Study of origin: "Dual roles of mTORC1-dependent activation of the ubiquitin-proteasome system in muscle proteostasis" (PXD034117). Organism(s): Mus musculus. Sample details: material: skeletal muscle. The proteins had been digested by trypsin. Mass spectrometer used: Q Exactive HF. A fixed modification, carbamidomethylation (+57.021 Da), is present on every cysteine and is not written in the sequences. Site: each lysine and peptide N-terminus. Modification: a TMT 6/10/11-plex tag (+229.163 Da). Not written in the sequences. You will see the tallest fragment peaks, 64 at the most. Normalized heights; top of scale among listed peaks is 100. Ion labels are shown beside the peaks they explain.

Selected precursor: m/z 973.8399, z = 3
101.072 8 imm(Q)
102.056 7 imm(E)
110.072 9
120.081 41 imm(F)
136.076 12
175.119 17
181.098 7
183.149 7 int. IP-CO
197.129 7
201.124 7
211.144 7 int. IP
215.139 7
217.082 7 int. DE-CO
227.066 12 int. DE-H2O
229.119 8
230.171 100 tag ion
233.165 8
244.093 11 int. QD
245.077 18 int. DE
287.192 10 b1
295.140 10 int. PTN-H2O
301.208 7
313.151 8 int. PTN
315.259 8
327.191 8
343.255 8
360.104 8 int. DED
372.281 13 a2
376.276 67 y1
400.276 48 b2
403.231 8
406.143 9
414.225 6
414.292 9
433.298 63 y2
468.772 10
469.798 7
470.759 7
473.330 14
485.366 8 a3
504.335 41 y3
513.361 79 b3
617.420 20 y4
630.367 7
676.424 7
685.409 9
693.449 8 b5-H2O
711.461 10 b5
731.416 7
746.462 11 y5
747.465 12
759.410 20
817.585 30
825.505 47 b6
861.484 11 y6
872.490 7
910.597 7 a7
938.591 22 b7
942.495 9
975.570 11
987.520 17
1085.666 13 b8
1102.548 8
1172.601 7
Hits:
1. GIIPTNLFLQDEDEDEDELAGK: secure
Elemental formula: C122[13C]8H205N27[15N]2O46
Theoretical neutral mass: 2918.4803 Da
Precursor error: +6.0 ppm
Explained intensity: 68%
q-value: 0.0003
Source protein: Wolframin (Wfs1, P56695)
Protein's organism: Mus musculus
Observed mass: 2918.498 Da